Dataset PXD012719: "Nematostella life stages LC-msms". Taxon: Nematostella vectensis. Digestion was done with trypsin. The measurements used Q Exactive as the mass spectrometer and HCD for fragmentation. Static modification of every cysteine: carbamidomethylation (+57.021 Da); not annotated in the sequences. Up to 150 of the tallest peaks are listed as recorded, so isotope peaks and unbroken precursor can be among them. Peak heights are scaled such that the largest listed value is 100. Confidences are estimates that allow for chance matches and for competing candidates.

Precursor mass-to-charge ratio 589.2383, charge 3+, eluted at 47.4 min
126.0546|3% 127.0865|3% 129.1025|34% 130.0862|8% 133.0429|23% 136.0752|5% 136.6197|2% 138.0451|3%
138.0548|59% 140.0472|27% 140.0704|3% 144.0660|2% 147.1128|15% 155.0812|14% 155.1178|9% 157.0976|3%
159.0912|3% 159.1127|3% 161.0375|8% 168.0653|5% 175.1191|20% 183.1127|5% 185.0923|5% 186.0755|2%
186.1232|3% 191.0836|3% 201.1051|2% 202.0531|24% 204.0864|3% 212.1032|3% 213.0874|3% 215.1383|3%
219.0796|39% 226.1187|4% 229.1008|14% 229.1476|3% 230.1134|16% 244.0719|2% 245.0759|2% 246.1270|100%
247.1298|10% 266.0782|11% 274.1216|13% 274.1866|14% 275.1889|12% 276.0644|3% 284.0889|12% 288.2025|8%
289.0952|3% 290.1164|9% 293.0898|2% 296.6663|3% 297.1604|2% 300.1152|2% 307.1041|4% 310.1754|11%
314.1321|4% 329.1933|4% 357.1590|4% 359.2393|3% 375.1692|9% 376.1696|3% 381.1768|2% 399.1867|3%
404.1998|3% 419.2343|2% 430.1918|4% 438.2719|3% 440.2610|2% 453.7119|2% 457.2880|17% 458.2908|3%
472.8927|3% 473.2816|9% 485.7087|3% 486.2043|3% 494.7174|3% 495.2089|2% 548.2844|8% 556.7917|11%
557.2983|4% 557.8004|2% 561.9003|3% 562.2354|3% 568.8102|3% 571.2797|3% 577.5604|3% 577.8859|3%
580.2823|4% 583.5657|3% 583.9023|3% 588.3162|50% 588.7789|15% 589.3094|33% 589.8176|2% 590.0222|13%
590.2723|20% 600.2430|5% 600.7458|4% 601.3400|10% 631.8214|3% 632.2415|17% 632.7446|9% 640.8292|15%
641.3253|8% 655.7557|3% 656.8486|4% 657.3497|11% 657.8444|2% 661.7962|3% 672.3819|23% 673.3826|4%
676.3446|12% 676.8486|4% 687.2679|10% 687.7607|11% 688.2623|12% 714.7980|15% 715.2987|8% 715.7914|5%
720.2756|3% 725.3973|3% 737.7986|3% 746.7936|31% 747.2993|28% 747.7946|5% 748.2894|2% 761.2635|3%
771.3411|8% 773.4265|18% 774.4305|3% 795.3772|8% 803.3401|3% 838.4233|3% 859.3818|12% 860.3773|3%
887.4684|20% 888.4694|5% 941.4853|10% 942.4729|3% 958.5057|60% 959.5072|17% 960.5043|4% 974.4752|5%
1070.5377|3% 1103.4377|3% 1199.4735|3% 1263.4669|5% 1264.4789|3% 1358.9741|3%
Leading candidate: CLTQCDEGGCM[Oxidation]KYK, firm
Molecular formula: C69H112N20O26S4 | Matched intensity: 34% | Bonds covered: 10 of 13 | Measured neutral mass: 1764.693 Da
Explained peaks: y1-H2O = 129.1025; y1-NH3 = 130.0862; a1 = 133.0429; immonium Y = 136.0752; y1 = 147.1128; a2 = 246.1270; a2 iso1 = 247.1298; b2 = 274.1216; y2 = 310.1754; b3-H2O = 357.1590; b3 = 375.1692; b3 iso1 = 376.1696; y7²⁺ = 430.1918; y3 = 438.2719; y8-H2O²⁺ = 485.7087; b4-NH3 = 486.2043; y8²⁺ = 494.7174; precursor-NH3³⁺ = 583.5657; precursor-NH3³⁺ iso1 = 583.9023; y10-CH4SO²⁺ = 600.2430; y10-CH4SO²⁺ iso1 = 600.7458; y10²⁺ = 632.2415; y10²⁺ iso1 = 632.7446; y11-H2O²⁺ = 687.2679; y11-NH3²⁺ = 687.7607; y11-NH3²⁺ iso1 = 688.2623; y12-CH4SO²⁺ = 714.7980; y12-CH4SO²⁺ iso1 = 715.2987; y12-H2O²⁺ = 737.7986; y12²⁺ = 746.7936; y12²⁺ iso1 = 747.2993; y12²⁺ iso2 = 747.7946; y12²⁺ iso3 = 748.2894; b6-NH3 = 761.2635; y13-CH4SO²⁺ = 771.3411; y7-CH4SO = 795.3772; y13²⁺ = 803.3401; y7 = 859.3818; y7 iso1 = 860.3773; y9 = 1103.4377; y10-CH4SO = 1199.4735; y10 = 1263.4669; y10 iso1 = 1264.4789